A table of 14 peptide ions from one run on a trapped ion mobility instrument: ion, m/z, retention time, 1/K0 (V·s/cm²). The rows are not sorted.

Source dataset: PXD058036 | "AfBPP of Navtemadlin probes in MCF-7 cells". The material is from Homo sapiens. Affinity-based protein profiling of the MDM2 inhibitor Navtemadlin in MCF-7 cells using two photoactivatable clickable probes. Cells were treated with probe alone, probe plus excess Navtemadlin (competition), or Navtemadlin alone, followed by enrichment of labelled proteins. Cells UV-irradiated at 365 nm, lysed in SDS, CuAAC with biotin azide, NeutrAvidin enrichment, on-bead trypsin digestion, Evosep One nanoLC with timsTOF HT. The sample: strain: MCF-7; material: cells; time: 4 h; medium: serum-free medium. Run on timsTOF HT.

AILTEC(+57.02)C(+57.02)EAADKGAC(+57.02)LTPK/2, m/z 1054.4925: 8.2 min, 1/K0 1.213
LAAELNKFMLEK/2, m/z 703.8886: 10.9 min, 1/K0 1.011
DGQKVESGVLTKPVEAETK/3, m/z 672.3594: 6.4 min, 1/K0 0.908
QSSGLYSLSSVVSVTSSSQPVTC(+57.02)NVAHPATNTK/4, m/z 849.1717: 14.2 min, 1/K0 1.081
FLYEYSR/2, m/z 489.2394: 8.0 min, 1/K0 0.863
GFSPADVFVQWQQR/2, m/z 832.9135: 17.5 min, 1/K0 1.040
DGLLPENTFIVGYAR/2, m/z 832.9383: 17.3 min, 1/K0 1.070
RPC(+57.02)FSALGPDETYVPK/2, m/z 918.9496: 9.3 min, 1/K0 1.116
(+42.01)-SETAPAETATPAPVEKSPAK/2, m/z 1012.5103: 6.2 min, 1/K0 1.183
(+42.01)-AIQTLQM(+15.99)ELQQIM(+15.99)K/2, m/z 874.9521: 16.8 min, 1/K0 1.092
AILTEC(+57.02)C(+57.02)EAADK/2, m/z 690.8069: 6.0 min, 1/K0 0.954
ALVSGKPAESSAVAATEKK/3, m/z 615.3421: 4.7 min, 1/K0 0.924
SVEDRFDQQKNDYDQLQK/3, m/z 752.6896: 6.9 min, 1/K0 0.930
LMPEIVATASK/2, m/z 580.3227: 9.3 min, 1/K0 0.894